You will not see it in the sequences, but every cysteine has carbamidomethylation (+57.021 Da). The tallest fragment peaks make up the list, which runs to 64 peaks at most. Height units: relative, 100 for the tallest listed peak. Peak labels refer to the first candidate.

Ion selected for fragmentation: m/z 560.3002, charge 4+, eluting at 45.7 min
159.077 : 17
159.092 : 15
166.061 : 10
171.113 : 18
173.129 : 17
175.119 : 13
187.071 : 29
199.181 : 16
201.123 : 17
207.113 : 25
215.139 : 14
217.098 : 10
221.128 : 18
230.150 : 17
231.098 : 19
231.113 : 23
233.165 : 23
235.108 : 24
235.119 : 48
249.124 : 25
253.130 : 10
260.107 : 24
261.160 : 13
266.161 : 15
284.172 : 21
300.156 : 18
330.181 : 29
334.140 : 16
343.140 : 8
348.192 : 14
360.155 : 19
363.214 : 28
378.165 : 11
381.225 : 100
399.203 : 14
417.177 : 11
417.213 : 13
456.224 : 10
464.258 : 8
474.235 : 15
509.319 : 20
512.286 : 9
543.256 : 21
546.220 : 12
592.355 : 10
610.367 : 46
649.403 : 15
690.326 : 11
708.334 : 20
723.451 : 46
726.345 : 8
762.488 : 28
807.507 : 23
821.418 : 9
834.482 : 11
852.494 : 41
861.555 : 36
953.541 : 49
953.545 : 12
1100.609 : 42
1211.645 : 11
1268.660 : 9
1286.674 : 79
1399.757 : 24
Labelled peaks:
284.172 y2
381.225 y3
509.319 y4
610.367 y5
723.451 y6
852.494 y7
953.541 y8
1100.609 y9
1286.674 y11
1399.757 y12
235.108 b2
348.192 b3
726.345 b7
266.161 y2-H2O
363.214 y3-H2O
592.355 y5-H2O
834.482 y7-H2O
1211.645 y10-H2O
1268.660 y11-H2O
217.098 b2-H2O
330.181 b3-H2O
708.334 b7-H2O
821.418 b8-H2O
207.113 a2
159.077 internal GE-CO
171.113 internal LG
173.129 internal SL-CO
187.071 internal GE
201.123 internal SL
215.139 internal IT
221.128 internal FT-CO
230.150 internal TK
231.098 internal TE
231.113 internal FT-H2O
233.165 internal LF-CO
235.119 internal PH
249.124 internal FT
261.160 internal LF
300.156 internal LGE
334.140 internal GEF
360.155 internal EFT-H2O
378.165 internal EFT
464.258 internal TKPH
Peptide: FSLFSGSILGEFTEITKPHK, 99%
PTMs: none | Chemical formula: C105H160N24O30 | Calculated mass: 2237.1732 Da | Precursor error: -0.7 ppm | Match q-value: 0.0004 | Protein match: Activator of Hsp90 ATPase, putative (PF3D7_0308500, O97256) | Precursor neutral mass: 2237.172 Da | Order not fixed by the main ion series: F1-S2, F4-S7, G10-E11, H19-K20

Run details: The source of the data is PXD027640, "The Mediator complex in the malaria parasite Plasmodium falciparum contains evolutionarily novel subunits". The biological material was derived from Plasmodium falciparum 3D7. The study asks whether Plasmodium falciparum has a Mediator complex. It identifies interaction partners of the conserved Mediator subunit PfMed31 by co-immunoprecipitation of HA-tagged PfMed31 from parasites, followed by mass spectrometry. Only one pull-down run is deposited. Co-immunoprecipitation of HA-tagged PfMed31 from P. falciparum 3D7 parasites; bound proteins analysed by LC-MS/MS on a Q Exactive. The sample: strain: 3D7; genotype: PfMed31 HA-tagged; treatment: bait: PfMed31-HA. Cleavage enzyme: trypsin. Instrument | Q Exactive.